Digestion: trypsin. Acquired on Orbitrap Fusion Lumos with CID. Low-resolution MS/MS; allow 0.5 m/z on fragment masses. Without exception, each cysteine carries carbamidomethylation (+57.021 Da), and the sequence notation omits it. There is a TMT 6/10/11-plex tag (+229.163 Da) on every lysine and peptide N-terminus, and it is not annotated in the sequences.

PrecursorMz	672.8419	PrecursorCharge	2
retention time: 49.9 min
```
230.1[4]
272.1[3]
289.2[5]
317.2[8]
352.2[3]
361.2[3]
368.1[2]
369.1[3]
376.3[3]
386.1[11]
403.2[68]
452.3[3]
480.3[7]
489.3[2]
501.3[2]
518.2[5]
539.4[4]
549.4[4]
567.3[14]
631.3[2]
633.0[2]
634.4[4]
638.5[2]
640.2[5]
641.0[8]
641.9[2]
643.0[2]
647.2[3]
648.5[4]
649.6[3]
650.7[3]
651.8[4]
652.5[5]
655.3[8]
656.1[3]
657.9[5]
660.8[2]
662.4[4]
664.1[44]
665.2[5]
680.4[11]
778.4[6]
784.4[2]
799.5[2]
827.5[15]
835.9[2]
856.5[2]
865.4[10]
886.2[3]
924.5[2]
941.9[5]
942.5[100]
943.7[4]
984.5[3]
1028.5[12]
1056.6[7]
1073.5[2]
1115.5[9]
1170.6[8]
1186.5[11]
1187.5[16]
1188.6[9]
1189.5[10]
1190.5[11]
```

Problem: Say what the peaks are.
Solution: 403.2 -> y3; 518.2 -> y4; 778.4 -> y6; 865.4 -> y7; 1028.5 -> y8; 317.2 -> b1; 480.3 -> b2; 567.3 -> b3; 680.4 -> b4; 827.5 -> b5; 942.5 -> b6; 1056.6 -> b7; 1170.6 -> b8; 272.1 -> y2-NH3; 386.1 -> y3-NH3; 501.3 -> y4-NH3; 549.4 -> b3-H2O; 662.4 -> b4-H2O; 924.5 -> b6-H2O; 452.3 -> a2; 539.4 -> a3; 652.5 -> a4; 664.1 -> p-H2O++; 943.7 -> b6 13C

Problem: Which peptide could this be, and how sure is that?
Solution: SYSIFDNNR (near certain, 99%)

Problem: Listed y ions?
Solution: y3, y4, y6, y7 and y8.

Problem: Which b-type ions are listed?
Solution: b1, b2, b3, b4, b5, b6, b7 and b8.

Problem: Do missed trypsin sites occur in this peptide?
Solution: No site was missed.